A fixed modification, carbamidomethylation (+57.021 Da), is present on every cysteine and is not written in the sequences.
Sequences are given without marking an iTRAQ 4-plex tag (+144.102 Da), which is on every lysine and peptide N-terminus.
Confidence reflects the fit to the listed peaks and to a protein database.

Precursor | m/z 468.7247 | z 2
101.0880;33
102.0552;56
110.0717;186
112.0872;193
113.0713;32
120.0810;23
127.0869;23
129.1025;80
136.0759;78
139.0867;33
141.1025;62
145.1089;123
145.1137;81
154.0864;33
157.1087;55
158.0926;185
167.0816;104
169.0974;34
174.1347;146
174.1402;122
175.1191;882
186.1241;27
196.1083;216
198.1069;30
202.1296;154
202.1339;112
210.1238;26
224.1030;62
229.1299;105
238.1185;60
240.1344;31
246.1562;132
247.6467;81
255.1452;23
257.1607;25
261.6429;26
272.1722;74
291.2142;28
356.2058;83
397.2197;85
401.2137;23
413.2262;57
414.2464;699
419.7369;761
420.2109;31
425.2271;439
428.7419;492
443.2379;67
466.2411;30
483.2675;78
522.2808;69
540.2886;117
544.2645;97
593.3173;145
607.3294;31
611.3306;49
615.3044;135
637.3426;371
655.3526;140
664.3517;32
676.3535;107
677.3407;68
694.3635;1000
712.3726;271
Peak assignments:
mz,ion
175.1191,y1
246.1562,y2
414.2464,y4
202.1296,b1
356.2058,b3
157.1087,y1-H2O
158.0926,y1-NH3
229.1299,y2-NH3
397.2197,y4-NH3
483.2675,y5-H3PO4
540.2886,y6-H3PO4
637.3426,y7-H3PO4
425.2271,b4-H3PO4
522.2808,b5-H3PO4
593.3173,b6-H3PO4
664.3517,b7-H3PO4
174.1347,a1
419.7369,parent-H3PO4++
141.1025,internal PA-CO
169.0974,internal PA
240.1344,internal PAA
112.0872,Imm-R-NH3
145.1089,cleaved tag
Candidate peptides:
- GPGS(ph)PAAR, very strong
Modified residues: phosphorylation on S4
Elemental formula: C33[13C]3H62N12[15N]O14P
Calculated mass: 935.4348 Da
Precursor mass error: +0.1 ppm
Explained intensity: 54%
Bond coverage: 5 of 7
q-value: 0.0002
Organism: Mus musculus
Stretches of unproven order: P2-G3, P5-A6

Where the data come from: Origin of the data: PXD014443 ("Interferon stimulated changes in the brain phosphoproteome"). Sample from Mus musculus. Sample details: material: primary astrocytes; extract: singly phosphorylated peptides; fraction: 2. Digestion protease: trypsin. For these measurements the instrument was Q Exactive.